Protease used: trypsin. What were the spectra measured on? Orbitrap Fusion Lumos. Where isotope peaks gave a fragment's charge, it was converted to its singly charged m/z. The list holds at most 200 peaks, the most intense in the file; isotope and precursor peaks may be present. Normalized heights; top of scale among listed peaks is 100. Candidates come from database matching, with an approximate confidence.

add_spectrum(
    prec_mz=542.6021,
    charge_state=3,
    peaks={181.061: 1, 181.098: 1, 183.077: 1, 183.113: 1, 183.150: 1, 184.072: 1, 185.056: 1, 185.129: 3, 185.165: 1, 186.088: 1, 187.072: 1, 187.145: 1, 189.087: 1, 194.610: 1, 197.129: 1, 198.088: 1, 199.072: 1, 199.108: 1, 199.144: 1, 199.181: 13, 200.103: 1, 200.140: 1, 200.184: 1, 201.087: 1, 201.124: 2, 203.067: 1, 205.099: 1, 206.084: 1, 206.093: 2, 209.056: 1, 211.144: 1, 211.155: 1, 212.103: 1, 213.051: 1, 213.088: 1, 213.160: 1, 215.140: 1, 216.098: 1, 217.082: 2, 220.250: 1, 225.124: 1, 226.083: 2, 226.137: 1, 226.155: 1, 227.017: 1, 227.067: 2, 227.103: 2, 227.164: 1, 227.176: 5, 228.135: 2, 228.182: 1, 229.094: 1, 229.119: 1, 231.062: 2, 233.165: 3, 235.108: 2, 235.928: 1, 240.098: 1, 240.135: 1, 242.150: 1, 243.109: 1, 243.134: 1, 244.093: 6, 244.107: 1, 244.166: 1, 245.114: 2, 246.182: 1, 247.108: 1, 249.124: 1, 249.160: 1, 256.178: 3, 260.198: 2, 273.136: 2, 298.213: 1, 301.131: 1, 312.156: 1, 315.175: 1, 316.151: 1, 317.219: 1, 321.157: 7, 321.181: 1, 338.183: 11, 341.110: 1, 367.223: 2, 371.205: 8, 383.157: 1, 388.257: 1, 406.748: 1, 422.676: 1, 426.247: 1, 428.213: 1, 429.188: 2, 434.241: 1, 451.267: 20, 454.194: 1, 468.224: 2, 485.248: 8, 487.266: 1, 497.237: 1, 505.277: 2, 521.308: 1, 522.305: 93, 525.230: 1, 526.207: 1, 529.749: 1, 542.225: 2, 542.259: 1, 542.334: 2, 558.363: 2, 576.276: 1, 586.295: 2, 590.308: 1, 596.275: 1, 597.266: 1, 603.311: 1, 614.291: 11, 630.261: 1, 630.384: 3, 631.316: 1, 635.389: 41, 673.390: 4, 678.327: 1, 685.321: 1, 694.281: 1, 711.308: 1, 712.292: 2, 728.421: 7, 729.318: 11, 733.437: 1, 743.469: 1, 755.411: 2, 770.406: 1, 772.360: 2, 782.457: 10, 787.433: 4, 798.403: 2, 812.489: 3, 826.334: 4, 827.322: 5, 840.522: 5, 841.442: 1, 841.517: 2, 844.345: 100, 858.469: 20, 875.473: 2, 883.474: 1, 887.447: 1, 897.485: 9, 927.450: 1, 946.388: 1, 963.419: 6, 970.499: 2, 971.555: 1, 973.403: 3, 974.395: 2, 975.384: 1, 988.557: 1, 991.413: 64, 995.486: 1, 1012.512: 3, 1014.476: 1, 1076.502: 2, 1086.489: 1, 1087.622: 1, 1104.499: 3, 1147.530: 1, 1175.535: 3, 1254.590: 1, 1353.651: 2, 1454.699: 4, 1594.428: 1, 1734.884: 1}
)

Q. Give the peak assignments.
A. 338.183 y2, 451.267 y3, 226.137 y3++, 522.305 y4, 635.389 y5, 782.457 y6, 897.485 y7, 1012.512 y8, 256.178 b2, 371.205 b3, 485.248 b4, 614.291 b5, 729.318 b6, 844.345 b7, 422.676 b7++, 991.413 b8, 1104.499 b9, 1175.535 b10, 321.157 y2-NH3, 434.241 y3-NH3, 505.277 y4-NH3, 995.486 y8-NH3, 468.224 b4-NH3, 596.275 b5-H2O, 597.266 b5-NH3, 711.308 b6-H2O, 712.292 b6-NH3, 826.334 b7-H2O, 827.322 b7-NH3, 973.403 b8-H2O, 1086.489 b9-H2O, 228.182 a2, 586.295 a5, 963.419 a8, 1076.502 a9, 185.129 IA internal, 203.067 DD-CO internal, 216.098 NE-CO internal, 226.083 NE-H2O internal, 231.062 DD internal, 244.093 NE internal, 298.213 IAL internal

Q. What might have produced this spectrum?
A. RVDNEDDFIALYR, 99%

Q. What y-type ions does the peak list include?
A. y2, y3, y4, y5, y6, y7 and y8.

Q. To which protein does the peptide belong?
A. Acetyl-CoA carboxylase, mitochondrial (HFA1, P32874), residues 340 to 352.